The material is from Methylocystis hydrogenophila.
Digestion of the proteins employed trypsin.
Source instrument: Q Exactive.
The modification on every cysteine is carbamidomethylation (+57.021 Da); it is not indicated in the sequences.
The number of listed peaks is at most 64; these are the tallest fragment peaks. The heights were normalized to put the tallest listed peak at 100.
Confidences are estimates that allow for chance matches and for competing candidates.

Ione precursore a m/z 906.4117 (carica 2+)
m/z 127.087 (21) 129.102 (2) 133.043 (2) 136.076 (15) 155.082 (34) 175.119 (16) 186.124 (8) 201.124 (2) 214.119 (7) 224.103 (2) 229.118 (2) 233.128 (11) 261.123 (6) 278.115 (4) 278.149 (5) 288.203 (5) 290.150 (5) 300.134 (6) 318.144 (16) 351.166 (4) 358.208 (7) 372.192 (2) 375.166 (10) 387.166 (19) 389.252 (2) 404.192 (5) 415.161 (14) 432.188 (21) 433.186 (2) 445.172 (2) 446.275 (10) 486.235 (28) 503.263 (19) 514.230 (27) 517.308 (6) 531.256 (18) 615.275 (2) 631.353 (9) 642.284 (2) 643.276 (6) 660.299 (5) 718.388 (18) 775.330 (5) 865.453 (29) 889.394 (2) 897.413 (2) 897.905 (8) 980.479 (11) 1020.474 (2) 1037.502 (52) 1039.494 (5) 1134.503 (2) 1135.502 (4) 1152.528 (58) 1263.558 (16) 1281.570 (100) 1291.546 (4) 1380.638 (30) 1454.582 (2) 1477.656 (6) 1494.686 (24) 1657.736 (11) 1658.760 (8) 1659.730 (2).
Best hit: GPYNVEDGDFSNAGTIR (95%)
Formula: C77H114N22O29; Monoisotopic mass: 1810.8122 Da; Error: -1.9 ppm; Share of listed intensity explained: 87%; Bonds covered: 15 of 16; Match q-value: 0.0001; Measured neutral mass: 1810.809 Da
Peak assignments:
m/z 127.087 (21)[a2] 129.102 (2)[?] 133.043 (2)[?] 136.076 (15)[imm Y] 155.082 (34)[b2] 175.119 (16)[y1] 186.124 (8)[int. NV-CO] 201.124 (2)[int. VE-CO] 214.119 (7)[int. NV] 224.103 (2)[?] 229.118 (2)[int. VE] 233.128 (11)[int. PY-CO] 261.123 (6)[int. PY] 278.115 (4)[int. YN] 278.149 (5)[?] 288.203 (5)[y2] 290.150 (5)[a3] 300.134 (6)[b3-H2O] 318.144 (16)[b3] 351.166 (4)[?] 358.208 (7)[?] 372.192 (2)[?] 375.166 (10)[int. PYN] 387.166 (19)[?] 389.252 (2)[y3] 404.192 (5)[a4] 415.161 (14)[b4-NH3] 432.188 (21)[b4] 433.186 (2)[?] 445.172 (2)[?] 446.275 (10)[y4] 486.235 (28)[?] 503.263 (19)[a5] 514.230 (27)[b5-NH3] 517.308 (6)[y5] 531.256 (18)[b5] 615.275 (2)[?] 631.353 (9)[y6] 642.284 (2)[b6-H2O] 643.276 (6)[b6-NH3] 660.299 (5)[b6] 718.388 (18)[y7] 775.330 (5)[b7] 865.453 (29)[y8] 889.394 (2)[?] 897.413 (2)[precursor-H2O^2+] 897.905 (8)[precursor-NH3^2+] 980.479 (11)[y9] 1020.474 (2)[y10-NH3] 1037.502 (52)[y10] 1039.494 (5)[?] 1134.503 (2)[?] 1135.502 (4)[y11-NH3] 1152.528 (58)[y11] 1263.558 (16)[y12-H2O] 1281.570 (100)[y12] 1291.546 (4)[?] 1380.638 (30)[y13] 1454.582 (2)[?] 1477.656 (6)[y14-NH3] 1494.686 (24)[y14] 1657.736 (11)[y15] 1658.760 (8)[?] 1659.730 (2)[?].